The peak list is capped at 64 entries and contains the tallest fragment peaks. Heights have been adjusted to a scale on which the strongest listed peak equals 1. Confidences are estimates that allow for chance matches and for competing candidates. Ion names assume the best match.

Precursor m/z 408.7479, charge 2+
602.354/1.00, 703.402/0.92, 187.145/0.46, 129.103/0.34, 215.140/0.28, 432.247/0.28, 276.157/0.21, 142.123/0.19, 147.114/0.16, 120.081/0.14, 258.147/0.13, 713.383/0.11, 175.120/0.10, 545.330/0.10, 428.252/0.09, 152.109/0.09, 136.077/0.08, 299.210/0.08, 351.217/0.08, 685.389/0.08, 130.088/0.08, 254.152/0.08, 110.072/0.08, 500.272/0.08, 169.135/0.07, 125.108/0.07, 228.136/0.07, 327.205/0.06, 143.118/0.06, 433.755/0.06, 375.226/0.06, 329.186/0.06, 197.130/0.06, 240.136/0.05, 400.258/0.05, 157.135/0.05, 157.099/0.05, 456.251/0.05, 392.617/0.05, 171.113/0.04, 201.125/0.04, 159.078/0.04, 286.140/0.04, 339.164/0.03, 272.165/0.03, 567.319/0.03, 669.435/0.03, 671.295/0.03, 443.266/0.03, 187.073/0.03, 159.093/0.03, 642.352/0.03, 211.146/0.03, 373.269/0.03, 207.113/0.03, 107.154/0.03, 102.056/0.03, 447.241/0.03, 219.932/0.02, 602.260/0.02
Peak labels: 147.114 y1 +K, 276.157 y2 +E, 375.226 y3 +V, 432.247 y4 +G, 545.330 y5 +L, 602.354 y6 +G, 703.402 y7 +T, 215.140 b2 +LT, 272.165 b3 +G, 129.103 y1-H2O, 130.088 y1-NH3, 258.147 y2-H2O, 685.389 y7-H2O, 197.130 b2-H2O, 254.152 b3-H2O, 187.145 a2, 143.118 int GL-CO, 157.099 int GV, 159.078 int TG, 171.113 int GL, 228.136 int GLG, 286.140 int GVE, 327.205 int GLGV, 329.186 int TGLG, 102.056 imm(E)
Proposed peptide: LTGLGVEK, 99%
Calculated mass: 815.4753 Da; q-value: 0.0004; Measured neutral mass: 815.481 Da

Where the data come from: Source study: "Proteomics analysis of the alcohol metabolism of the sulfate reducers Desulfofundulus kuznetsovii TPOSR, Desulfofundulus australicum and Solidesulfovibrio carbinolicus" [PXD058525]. Recorded for this sample: material: cells; genotype: wild type; treatment: electron donor: methanol; dose: 20 mM; medium: sulfate basal medium with cobalt and vitamin B12; time: mid-exponential phase. Digestion of the proteins employed trypsin. Spectra were acquired by HCD fragmentation; the instrument was Orbitrap Exploris 480.